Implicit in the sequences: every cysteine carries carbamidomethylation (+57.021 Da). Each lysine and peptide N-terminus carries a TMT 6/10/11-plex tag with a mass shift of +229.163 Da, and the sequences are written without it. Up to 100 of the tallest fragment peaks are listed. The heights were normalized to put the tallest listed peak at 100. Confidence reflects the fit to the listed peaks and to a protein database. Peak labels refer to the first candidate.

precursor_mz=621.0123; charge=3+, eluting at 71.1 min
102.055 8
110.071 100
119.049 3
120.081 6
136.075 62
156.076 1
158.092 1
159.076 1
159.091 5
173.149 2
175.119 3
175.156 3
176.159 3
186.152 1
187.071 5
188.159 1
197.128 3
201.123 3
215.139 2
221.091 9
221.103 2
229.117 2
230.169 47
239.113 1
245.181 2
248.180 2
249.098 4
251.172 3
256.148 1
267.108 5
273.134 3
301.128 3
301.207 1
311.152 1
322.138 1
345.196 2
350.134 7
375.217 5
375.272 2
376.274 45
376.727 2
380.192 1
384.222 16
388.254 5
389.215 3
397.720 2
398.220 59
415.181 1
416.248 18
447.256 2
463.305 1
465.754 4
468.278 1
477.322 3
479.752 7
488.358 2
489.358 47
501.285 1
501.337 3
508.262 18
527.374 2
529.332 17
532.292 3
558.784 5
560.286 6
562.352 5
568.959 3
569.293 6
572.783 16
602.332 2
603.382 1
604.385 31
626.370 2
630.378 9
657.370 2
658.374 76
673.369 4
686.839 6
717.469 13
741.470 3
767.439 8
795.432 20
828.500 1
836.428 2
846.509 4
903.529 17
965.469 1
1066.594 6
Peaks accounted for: 376.27 = y1 +K, 489.36 = y2 +I, 245.18 = y2^2, 604.39 = y3 +D, 717.47 = y4 +I, 846.51 = y5 +E, 903.53 = y6 +G, 1066.59 = y7 +Y, 602.33 = y8^2 +H, 416.25 = b1 +W, 529.33 = b2 +I, 658.37 = b3 +E, 795.43 = b4 +H, 398.22 = b4^2, 479.75 = b5^2 +Y, 508.26 = b6^2 +G, 572.78 = b7^2 +E, 686.84 = b9^2 +ID, 828.50 = y5-H2O, 389.22 = b4-H2O^2, 388.25 = a1, 501.34 = a2, 630.38 = a3, 767.44 = a4, 159.08 = internal GE-CO, 187.07 = internal GE, 201.12 = internal ID-CO, 221.09 = internal YG, 229.12 = internal ID, 239.11 = internal EH-CO, 249.10 = internal EH-H2O, 267.11 = internal EH, 273.13 = internal HY-CO, 301.13 = internal HY, 350.13 = internal YGE, 380.19 = internal IEH, 415.18 = internal GEID, 102.06 = imm. E, 110.07 = imm. H, 136.08 = imm. Y, 159.09 = imm. W, 230.17 = whole tag
Proposed peptide: WIEHYGEIDIK (0.99)
Mods: only the fixed ones
Elemental formula: C82[13C]8H135N17[15N]2O23
Error: -2.0 ppm
Intensity explained: 85%
Bonds covered: 10 of 10
Observed mass: 1860.015 Da

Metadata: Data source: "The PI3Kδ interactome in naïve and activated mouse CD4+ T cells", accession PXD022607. Species: Mus musculus. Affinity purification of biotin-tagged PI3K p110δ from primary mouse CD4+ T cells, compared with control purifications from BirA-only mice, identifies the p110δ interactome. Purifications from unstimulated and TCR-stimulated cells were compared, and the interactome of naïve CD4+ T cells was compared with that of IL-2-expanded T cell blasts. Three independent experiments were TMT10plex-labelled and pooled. Experimental condition: material: CD4+ T cell blasts; extract: streptavidin affinity purification; mixed: p110δ-AviTag vs control pull-down, unstimulated vs TCR-stimulated. Proteins were cut into peptides with trypsin. Which instrument and fragmentation? Q Exactive Plus and HCD.